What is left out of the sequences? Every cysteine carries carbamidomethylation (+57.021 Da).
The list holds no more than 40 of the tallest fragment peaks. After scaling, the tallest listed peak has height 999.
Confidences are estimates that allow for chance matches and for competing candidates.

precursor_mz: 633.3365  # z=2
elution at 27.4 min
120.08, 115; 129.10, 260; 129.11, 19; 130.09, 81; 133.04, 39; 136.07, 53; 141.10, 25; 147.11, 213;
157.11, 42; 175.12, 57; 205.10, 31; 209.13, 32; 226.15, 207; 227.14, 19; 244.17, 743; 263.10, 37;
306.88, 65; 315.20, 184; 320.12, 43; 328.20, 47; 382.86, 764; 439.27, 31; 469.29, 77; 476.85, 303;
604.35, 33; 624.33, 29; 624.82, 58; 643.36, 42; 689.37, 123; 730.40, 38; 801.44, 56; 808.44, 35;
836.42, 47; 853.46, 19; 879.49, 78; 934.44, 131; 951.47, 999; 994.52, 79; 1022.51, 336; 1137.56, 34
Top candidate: RQALYGFDAPK 99%
Chemical formula: C58H88N16O16; Error: +1.6 ppm; Share of listed intensity explained: 67%; Neutral mass: 1264.658 Da; Residues whose order the peaks leave open: R1-L4, Y5-G6, F7-D8
Peaks accounted for: y1 +K at 147.11 | y2 +P at 244.17 | y3 +A at 315.20 | b4 at 469.29 | b6 +YG at 689.37 | b8 +FD at 951.47 | b9 +A at 1022.51 | y1-H2O at 129.10 | y1-NH3 at 130.09 | y2-H2O at 226.15 | y2-NH3 at 227.14 | b8-NH3 at 934.44 | a1 at 129.11 | precursor-H2O++ at 624.33 | precursor-NH3++ at 624.82 | GF internal at 205.10 | FD internal at 263.10 | GFD internal at 320.12 | immonium F at 120.08 | immonium Y at 136.07

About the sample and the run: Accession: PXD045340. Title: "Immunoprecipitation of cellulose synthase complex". Source organism: Arabidopsis thaliana. Sample conditions: material: seedlings; genotype: expressing LTi6b-GFP; treatment: control bait LTi6b-GFP; time: 10 days old; extract: GFP-Trap immunoprecipitation, on-bead trypsin digest. Protease: trypsin. The instrument was Q Exactive, and the fragmentation method was HCD.